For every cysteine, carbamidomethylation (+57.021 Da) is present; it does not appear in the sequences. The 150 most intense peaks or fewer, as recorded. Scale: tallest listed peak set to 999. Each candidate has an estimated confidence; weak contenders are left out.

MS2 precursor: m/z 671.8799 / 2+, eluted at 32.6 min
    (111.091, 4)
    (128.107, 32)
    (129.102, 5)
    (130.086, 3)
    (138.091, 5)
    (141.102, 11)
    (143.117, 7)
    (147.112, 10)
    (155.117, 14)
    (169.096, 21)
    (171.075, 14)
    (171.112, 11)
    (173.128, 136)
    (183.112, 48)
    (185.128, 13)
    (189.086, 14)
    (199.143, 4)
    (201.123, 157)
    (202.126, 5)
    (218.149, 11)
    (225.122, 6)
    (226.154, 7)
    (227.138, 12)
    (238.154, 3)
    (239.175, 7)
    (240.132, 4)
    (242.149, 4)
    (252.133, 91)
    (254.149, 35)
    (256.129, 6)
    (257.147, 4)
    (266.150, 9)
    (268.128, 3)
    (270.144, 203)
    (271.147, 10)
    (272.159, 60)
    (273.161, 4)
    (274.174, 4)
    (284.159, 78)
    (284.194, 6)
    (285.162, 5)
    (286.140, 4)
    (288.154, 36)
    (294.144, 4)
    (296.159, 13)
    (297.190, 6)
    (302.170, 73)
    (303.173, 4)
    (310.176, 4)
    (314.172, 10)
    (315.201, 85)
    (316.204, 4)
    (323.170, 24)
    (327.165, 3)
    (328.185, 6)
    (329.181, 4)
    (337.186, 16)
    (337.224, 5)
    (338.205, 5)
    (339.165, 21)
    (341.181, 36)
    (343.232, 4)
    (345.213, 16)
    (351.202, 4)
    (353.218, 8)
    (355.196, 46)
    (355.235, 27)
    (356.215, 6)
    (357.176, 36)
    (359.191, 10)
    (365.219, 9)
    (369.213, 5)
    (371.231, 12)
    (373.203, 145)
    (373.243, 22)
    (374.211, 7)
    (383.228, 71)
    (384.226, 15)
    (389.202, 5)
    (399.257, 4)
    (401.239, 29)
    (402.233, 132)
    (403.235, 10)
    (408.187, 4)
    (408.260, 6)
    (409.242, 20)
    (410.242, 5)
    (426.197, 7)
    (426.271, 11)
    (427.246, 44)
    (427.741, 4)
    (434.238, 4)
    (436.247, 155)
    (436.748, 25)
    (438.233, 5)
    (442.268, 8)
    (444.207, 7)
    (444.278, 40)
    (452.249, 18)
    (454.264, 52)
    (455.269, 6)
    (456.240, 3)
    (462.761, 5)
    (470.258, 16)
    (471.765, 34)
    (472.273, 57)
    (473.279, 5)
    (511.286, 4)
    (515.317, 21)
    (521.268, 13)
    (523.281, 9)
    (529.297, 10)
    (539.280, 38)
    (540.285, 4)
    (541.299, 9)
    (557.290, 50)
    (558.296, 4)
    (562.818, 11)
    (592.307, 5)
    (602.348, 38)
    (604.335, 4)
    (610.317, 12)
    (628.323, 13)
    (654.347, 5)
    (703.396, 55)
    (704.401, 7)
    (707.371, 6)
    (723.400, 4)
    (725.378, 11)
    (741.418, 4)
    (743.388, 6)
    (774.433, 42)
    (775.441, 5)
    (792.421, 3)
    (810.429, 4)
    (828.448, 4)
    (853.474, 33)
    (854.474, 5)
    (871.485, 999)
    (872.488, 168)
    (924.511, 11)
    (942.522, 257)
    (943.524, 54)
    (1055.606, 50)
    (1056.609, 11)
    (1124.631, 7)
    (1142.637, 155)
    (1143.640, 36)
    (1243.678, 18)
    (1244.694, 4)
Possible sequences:
  VTSLAPATSISPAK (confidence 0.99)
Modified residues: none; Monoisotopic mass: 1341.7504 Da; Precursor error: -3.8 ppm; Backbone bonds with an ion: 13 of 13; Observed mass: 1341.745 Da; Residues the ladder does not order: none
Peak labels:
y1-H2O	129.102
y1-NH3	130.086
int AP-CO	141.102
y1	147.112
int AP	169.096
int TS-H2O	171.075
a2	173.128
b2-H2O	183.112
int LA	185.128
int TS	189.086
b2	201.123
b2 13C	202.126
y2	218.149
int APA	240.132
int SLA-H2O	254.149
int SPA	256.129
b3-H2O	270.144
b3-H2O 13C	271.147
int SLA	272.159
int SLA 13C	273.161
int TSL-H2O	284.159
int TSL-H2O 13C	285.162
b3	288.154
y3-H2O	297.190
int TSL	302.170
int TSL 13C	303.173
y3	315.201
y3 13C	316.204
int APAT	341.181
int LAPA	353.218
int PATS	357.176
int SLAP	369.213
a4	373.243
b4-H2O	383.228
y4-H2O	384.226
int TSIS	389.202
b4	401.239
y4	402.233
y4 13C	403.235
y9++	436.247
y9++ 13C	436.748
a5	444.278
b5-H2O	454.264
b5-H2O 13C	455.269
y10-H2O++	462.761
int PATSI	470.258
y10++	471.765
b5	472.273
b5 13C	473.279
y5	515.317
int PATSIS	557.290
int PATSIS 13C	558.296
y12-H2O++	562.818
y6	602.348
y7	703.396
y7 13C	704.401
b8-H2O	723.400
b8	741.418
y8	774.433
y8 13C	775.441
b9-H2O	810.429
b9	828.448
y9-H2O	853.474
y9-H2O 13C	854.474
y9	871.485
y9 13C	872.488
y10-H2O	924.511
y10	942.522
y10 13C	943.524
y11	1055.606
y11 13C	1056.609
y12-H2O	1124.631
y12	1142.637
y12 13C	1143.640
y13	1243.678

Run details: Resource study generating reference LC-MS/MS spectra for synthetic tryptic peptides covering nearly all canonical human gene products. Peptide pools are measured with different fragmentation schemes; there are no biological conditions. The technique used to fragment the peptides was HCD. These are synthetic peptides, not a digest.